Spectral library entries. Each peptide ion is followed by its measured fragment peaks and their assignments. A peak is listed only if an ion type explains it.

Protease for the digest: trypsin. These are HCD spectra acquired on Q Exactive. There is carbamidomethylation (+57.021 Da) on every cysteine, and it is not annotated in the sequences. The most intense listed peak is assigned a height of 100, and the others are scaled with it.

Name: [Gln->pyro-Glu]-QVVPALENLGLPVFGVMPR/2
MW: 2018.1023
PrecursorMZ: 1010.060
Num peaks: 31
141.102 3 internal PA-28
169.096 12 internal PA
175.118 7 y1
272.171 17 y2
282.180 11 a3
357.176 2 internal LEN
403.209 17 y3
407.226 18 b4
411.222 29 internal PALE
450.270 2 a5
478.264 29 b5
525.266 17 internal PALEN
559.301 11 y5
591.353 10 b6
631.326 2 internal PVFGVM
638.347 16 internal PALENL
706.368 13 y6
720.390 3 b7
788.420 2 y7-17
846.964 3 y16-17^2+
855.472 13 y16^2+
902.486 100 y8
947.519 28 b9
1004.546 3 b10
1015.583 11 y9
1072.593 61 y10
1185.682 12 y11
1299.710 22 y12
1411.744 3 y13-17
1428.760 23 y13
1541.857 7 y14
ID confidence: 0.99

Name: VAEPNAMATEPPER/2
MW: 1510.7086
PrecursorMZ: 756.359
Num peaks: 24
143.117 48 a2
171.112 48 b2
175.118 13 y1
201.086 5 internal AE
212.102 25 internal PN
272.159 13 a3
283.139 28 internal PNA
300.155 22 b3
401.211 5 y3
414.179 10 internal PNAM
485.214 8 internal PNAMA
498.265 100 y4
565.257 5 b6-17
582.285 10 b6
597.782 13 y11-18^2+
606.785 100 y11^2+
627.305 12 y5
728.354 40 y6
747.347 10 prec-18^2+
799.390 62 y7
930.431 45 y8
1001.464 24 y9
1115.508 14 y10
1212.561 57 y11
ID confidence: 0.99